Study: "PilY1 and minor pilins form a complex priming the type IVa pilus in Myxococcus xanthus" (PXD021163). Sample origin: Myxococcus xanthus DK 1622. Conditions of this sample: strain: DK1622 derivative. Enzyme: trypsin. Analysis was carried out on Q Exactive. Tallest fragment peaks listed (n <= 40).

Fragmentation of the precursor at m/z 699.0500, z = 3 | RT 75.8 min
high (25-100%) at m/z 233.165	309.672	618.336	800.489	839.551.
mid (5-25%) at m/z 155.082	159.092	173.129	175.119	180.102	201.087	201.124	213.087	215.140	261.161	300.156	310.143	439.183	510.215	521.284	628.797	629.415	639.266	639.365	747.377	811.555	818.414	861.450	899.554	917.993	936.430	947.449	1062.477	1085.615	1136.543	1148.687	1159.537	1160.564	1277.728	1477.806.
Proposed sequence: FLLVRPIPPDEAEPGAAFR, probability 0.99
Molecular formula: C98H151N25O26 | Theoretical neutral mass: 2094.1262 Da | Error: +0.9 ppm | Intensity explained: 78% | Bond coverage: 12 of 18 | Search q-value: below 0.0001 | Measured neutral mass: 2094.128 Da | Order not fixed by the main ion series: F1-L2, V4-R5, P6-I7, G15-F18
Peaks accounted for: 175.119 [y1], 521.284 [y5], 618.336 [y6], 309.672 [y6²⁺], 747.377 [y7], 818.414 [y8], 947.449 [y9], 1062.477 [y10], 1159.537 [y11], 628.797 [y12²⁺], 861.450 [y16²⁺], 917.993 [y17²⁺], 261.161 [b2], 629.415 [b5], 839.551 [b7], 1148.687 [b10], 1277.728 [b11], 639.365 [b11²⁺], 1477.806 [b13], 233.165 [a2], 811.555 [a7], 155.082 [internal PG], 201.087 [internal EA], 213.087 [internal PD], 439.183 [internal PPDE], 639.266 [internal PPDEAE]